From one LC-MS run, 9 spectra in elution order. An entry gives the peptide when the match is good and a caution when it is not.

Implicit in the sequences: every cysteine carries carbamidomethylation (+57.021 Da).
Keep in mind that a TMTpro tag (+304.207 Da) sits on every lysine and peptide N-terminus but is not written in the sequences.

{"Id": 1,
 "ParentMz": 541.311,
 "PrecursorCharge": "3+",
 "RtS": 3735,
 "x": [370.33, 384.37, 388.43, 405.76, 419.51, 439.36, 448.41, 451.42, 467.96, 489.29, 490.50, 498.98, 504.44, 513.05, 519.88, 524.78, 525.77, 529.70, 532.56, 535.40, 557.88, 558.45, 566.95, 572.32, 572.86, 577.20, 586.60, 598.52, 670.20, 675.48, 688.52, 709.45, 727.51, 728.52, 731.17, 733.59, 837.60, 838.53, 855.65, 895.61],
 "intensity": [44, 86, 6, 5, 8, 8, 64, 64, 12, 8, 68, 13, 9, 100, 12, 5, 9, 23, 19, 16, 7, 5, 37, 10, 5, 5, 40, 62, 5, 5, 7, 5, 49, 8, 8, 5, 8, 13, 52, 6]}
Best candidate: NAPT[-18.0106]PQEFK
Assignment confidence: 80%
Alternative assignments: none in contention
Precursor neutral mass: 1620.911 Da
Assignments: b5^2 at 384.37; b6-H2O^2 at 439.36; b6^2 at 448.41; y1 at 451.42; y5-H2O^2 at 467.96; b2 at 490.50; b7^2 at 513.05; prec-H2O^3 at 535.40; y7^2 at 566.95; b8^2 at 586.60; y2 at 598.52; y3-H2O at 709.45; y3 at 727.51; y3 isotope at 728.52; y4-H2O at 837.60; y4 at 855.65; b6 at 895.61

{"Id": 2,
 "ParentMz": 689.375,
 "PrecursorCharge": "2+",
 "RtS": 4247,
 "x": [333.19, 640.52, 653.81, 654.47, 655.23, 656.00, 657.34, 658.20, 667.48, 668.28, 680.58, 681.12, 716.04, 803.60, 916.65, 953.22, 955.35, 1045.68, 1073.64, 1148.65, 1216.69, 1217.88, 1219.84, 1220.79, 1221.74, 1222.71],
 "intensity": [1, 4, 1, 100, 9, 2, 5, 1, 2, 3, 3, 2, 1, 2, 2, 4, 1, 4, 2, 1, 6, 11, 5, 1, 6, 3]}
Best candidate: PTNWIEGTR
Assignment confidence: 70%
Alternative assignments: none in contention
Precursor neutral mass: 1376.735 Da
Assignments: prec-H2O^2 at 680.58; b4 at 803.60; b5 at 916.65; b6 at 1045.68

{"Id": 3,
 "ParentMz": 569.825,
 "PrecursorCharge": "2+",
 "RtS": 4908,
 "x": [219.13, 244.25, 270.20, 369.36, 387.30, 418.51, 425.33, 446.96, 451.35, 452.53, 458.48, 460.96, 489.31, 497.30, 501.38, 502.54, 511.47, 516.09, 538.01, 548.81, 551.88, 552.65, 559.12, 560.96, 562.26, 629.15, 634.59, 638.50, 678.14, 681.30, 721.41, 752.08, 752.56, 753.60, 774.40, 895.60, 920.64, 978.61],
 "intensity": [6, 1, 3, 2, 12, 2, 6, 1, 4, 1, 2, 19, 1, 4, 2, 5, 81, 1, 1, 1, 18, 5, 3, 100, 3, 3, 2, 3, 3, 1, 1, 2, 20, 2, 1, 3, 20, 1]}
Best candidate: IGYNPATV
Assignment confidence: 95%
Alternative assignments: none in contention
Bonds covered: 3 of 7 | Organism: Mus musculus | Precursor neutral mass: 1137.635 Da | Order not fixed by the main ion series: I1-Y3, P5-A6, T7-V8
Assignments: y2 at 219.13; y4 at 387.30; prec-H2O^2 at 560.96; b3 at 638.50; b4 at 752.56; b4 isotope at 753.60; b6 at 920.64

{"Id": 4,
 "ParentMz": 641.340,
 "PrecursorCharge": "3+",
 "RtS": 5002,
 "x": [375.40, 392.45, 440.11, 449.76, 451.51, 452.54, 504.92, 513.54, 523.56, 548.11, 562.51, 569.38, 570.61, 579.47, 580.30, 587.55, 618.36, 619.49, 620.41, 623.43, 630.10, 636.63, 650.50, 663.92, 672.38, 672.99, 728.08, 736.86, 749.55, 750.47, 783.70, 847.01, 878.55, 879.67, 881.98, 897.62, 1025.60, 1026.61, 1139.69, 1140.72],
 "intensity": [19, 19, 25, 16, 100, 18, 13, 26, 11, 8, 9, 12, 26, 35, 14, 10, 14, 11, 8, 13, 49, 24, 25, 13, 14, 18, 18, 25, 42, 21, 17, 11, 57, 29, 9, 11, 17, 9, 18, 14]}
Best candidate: NCAVEFNFGQK
Assignment confidence: 99%
Alternative assignments: none in contention
Bonds covered: 7 of 10 | Organism: Mus musculus | Precursor neutral mass: 1920.998 Da | Order not fixed by the main ion series: N1-A3, G9-Q10
Assignments: y4^2 at 392.45; b5^2 at 440.11; y5^2 at 449.76; y1 at 451.51; y1 isotope at 452.54; b6^2 at 513.54; y2-NH3 or b2-NH3 at 562.51; b7^2 at 570.61; b2 or y2 at 579.47; y7^2 at 587.55; y3 at 636.63; b3 at 650.50; b9^2 or y9^2 at 672.38; b4 at 749.55; b4 isotope at 750.47; y4 at 783.70; b5 at 878.55; b5 isotope at 879.67; y5 at 897.62; b6 at 1025.60; b6 isotope at 1026.61; b7 at 1139.69; b7 isotope at 1140.72

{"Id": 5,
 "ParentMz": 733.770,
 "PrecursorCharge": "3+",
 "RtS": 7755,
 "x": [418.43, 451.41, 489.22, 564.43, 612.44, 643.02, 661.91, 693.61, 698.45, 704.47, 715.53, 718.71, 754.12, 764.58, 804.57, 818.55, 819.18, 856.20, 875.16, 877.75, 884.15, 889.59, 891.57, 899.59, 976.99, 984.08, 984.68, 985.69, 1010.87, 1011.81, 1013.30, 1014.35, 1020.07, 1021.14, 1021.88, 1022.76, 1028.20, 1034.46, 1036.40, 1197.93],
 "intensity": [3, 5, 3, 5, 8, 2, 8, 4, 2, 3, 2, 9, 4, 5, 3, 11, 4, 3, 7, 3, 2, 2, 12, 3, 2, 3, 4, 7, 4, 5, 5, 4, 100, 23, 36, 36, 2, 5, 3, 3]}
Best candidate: no reliable match
Precursor neutral mass: 2198.288 Da

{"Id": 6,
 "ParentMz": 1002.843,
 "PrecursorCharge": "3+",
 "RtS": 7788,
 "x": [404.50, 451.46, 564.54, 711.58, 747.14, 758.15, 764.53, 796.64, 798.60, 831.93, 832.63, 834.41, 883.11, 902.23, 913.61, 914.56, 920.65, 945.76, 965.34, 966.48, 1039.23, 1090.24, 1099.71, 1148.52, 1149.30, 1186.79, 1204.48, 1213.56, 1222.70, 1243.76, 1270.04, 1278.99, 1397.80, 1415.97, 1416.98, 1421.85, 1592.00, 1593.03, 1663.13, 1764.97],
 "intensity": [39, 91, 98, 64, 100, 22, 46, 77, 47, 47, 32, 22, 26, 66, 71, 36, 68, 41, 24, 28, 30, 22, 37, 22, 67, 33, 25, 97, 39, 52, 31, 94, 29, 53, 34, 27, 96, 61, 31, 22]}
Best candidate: VSCLGVTDD[-18.0106]GMAVATGSWDSFLK
Assignment confidence: 25%
Alternative assignments: VSCLGVTD[-18.0106]DGMAVATGSWDSFLK (25%); VSCLGVT[-18.0106]DDGMAVATGSWDSFLK (25%)
Precursor neutral mass: 3005.507 Da
Assignments (first sequence): b1 at 404.50; y1 at 451.46; y2 at 564.54; y3 at 711.58; b12^2 at 747.14; y11^2 at 758.15; b4 at 764.53; b13^2 at 796.64; y4 at 798.60; b14^2 at 831.93; b16-H2O^2 at 902.23; y5 at 913.61; y5 isotope at 914.56; b6 at 920.65; b17-H2O^2 at 945.76; y6 at 1099.71; b20^2 at 1148.52; y7 at 1186.79; y8 at 1243.76; b22^2 at 1278.99; y10-H2O at 1397.80; y10 at 1415.97; y10 isotope at 1416.98; b11 at 1421.85; b13 at 1592.00; b13 isotope at 1593.03

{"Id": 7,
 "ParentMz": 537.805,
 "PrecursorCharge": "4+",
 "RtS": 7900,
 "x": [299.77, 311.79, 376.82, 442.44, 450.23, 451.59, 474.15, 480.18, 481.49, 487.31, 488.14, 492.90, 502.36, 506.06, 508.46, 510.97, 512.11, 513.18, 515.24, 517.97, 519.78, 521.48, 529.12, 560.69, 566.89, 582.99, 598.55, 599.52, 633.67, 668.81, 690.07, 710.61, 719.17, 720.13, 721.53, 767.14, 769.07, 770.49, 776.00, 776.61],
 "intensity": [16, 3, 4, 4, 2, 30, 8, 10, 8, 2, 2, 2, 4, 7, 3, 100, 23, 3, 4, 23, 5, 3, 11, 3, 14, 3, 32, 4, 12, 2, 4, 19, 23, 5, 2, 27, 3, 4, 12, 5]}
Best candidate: FCTGLTQIE[-18.0106]TLFK
Assignment confidence: 40%
Alternative assignments: FCTGLTQIET[-18.0106]LFK (30%); FCTGLT[-18.0106]QIETLFK (10%)
Organism: Mus musculus | Precursor neutral mass: 2147.191 Da
Assignments (first sequence): y2^2 at 299.77; b6^2 at 492.90; y7^2 at 582.99; y2 at 598.55; y2 isotope at 599.52; y8^2 at 633.67; b9^2 at 668.81; y9^2 at 690.07; b10-H2O^2 at 710.61; b11-H2O^2 at 767.14; y11^2 at 769.07; b4 at 770.49; b11^2 at 776.00

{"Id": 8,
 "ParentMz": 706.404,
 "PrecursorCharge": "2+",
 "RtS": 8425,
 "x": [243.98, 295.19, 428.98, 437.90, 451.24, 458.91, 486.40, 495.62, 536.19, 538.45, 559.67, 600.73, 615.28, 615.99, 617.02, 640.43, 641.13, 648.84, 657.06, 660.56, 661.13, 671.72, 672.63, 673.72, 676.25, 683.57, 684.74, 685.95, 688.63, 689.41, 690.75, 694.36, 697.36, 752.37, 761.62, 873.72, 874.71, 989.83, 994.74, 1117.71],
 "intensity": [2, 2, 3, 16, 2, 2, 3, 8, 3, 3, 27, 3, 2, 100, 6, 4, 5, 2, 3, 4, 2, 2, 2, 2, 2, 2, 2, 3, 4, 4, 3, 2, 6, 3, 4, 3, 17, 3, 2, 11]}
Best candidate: LLETIDQLY
Assignment confidence: 85%
Alternative assignments: none in contention
Bonds covered: 5 of 8 | Organism: Mus musculus | Precursor neutral mass: 1410.793 Da | Order not fixed by the main ion series: L1-E3, L8-Y9
Assignments: y2 at 295.19; y4 at 538.45; b3 at 660.56; y6 at 752.37; b4 at 761.62; b5 at 874.71; b6 at 989.83; b7 at 1117.71

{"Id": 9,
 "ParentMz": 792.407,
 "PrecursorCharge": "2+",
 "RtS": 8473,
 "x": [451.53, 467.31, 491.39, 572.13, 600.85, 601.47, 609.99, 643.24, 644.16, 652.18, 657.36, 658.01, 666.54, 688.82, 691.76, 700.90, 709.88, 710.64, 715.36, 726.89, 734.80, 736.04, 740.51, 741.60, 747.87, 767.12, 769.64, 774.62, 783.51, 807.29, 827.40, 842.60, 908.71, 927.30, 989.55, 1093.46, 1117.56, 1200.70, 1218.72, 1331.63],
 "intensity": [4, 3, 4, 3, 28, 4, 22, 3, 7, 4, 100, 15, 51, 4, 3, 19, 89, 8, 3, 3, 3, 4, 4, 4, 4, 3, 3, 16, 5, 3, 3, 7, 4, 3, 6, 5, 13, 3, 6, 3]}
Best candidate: WSYTFQTLSF
Assignment confidence: 90%
Alternative assignments: none in contention
Bonds covered: 6 of 9 | Organism: Mus musculus | Precursor neutral mass: 1582.799 Da | Order not fixed by the main ion series: S2-Y3, F5-Q6, S9-F10
Assignments: y4 at 467.31; b1 at 491.39; b3 at 741.60; prec-H2O^2 at 783.51; b4 at 842.60; y9 at 1093.46; b6 at 1117.56; b7-H2O at 1200.70; b7 at 1218.72; b8 at 1331.63

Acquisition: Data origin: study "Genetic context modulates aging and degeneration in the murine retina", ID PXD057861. The specimen is from Mus musculus. The peptides come from proteins digested with trypsin. Data were collected with CID fragmentation on Orbitrap Eclipse. Fragment m/z values are accurate only to about 0.5.